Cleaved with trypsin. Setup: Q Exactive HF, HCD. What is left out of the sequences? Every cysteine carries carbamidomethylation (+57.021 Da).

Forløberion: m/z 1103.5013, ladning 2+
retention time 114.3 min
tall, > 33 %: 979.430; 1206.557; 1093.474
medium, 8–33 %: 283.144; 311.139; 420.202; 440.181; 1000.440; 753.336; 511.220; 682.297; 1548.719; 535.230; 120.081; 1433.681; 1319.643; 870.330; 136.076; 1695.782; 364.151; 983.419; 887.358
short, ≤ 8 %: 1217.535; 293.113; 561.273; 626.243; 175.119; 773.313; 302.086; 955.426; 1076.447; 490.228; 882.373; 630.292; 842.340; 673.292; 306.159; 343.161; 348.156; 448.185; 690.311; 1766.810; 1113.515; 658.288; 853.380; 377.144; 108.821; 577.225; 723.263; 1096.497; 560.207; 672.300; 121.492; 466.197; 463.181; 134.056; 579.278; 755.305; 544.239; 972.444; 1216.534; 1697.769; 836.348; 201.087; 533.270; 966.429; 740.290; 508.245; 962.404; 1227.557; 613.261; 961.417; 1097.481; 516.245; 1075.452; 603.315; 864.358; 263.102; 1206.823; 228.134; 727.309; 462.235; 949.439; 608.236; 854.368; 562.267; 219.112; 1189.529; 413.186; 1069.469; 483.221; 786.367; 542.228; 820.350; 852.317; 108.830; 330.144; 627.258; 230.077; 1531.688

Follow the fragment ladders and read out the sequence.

Taking the precursor at m/z 1103.5013 with its charge of 2+, we get a neutral mass of 2204.988 Da.

y ions: C-terminus first, starting mass water plus a proton (19.018):
y1 175.119: +156.101 = R
y2 306.159: +131.040 = M
y3 420.202: +114.043 = N
y4 535.230: +115.028 = D
y5 682.297: +147.067 = F
y6 753.336: +71.039 = A
y7 882.373: +129.037 = E
y8 979.430: +97.057 = P
y9 1093.474: +114.044 = N
y10 1206.557: +113.083 = L/I
y11 1319.643: +113.086 = L/I
y12 1433.681: +114.038 = N
y13 1548.719: +115.038 = D
y14 1695.782: +147.063 = F
y15 1766.810: +71.028 = A
Remaining mass between the last y ion and MH+: 439.19 = a gap, not read here

b series, N-terminal residue first, counted from a proton (1.007):
b2 311.139: +310.132 = a gap that could be F + Y
b3 440.181: +129.042 = E
b4 511.220: +71.039 = A
b5 658.288: +147.068 = F
b6 773.313: +115.025 = D
b7 887.358: +114.045 = N
b8 1000.440: +113.082 = L/I
b9 1113.515: +113.075 = L/I
b10 1227.557: +114.042 = N

So far the sequence reads [310.132]EAFDNLLNPEAFDNMR, with masses in place of the unread parts. L is written for L/I.

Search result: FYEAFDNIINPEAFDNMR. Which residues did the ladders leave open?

310.132 Da is FY, whose residues add up to 310.132.
The peptide's calculated mass is 2204.984 Da.

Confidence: 99%
Assignments: 120.081 -> immonium F, 136.076 -> immonium Y, 175.119 -> y1, 201.087 -> internal EA, 219.112 -> internal AF, 228.134 -> internal NI, 230.077 -> internal DN, 263.102 -> internal FD, 283.144 -> a2, 293.113 -> internal YE, 306.159 -> y2, 311.139 -> b2, 330.144 -> internal EAF-H2O, 343.161 -> internal DNI, 348.156 -> internal EAF, 364.151 -> internal YEA, 377.144 -> internal FDN, 420.202 -> y3, 440.181 -> b3, 448.185 -> internal AFDN, 463.181 -> internal EAFD, 483.221 -> a4, 490.228 -> internal FDNI, 511.220 -> b4, 535.230 -> y4, 630.292 -> a5, 658.288 -> b5, 682.297 -> y5, 753.336 -> y6, 755.305 -> b6-H2O, 773.313 -> b6, 864.358 -> y7-H2O, 870.330 -> b7-NH3, 882.373 -> y7, 887.358 -> b7, 961.417 -> y8-H2O, 962.404 -> y8-NH3, 972.444 -> a8, 979.430 -> y8, 983.419 -> b8-NH3, 1000.440 -> b8, 1075.452 -> y9-H2O, 1076.447 -> y9-NH3, 1093.474 -> y9, 1096.497 -> b9-NH3, 1113.515 -> b9, 1189.529 -> y10-NH3, 1206.557 -> y10, 1227.557 -> b10, 1319.643 -> y11, 1433.681 -> y12, 1531.688 -> y13-NH3, 1548.719 -> y13, 1695.782 -> y14, 1766.810 -> y15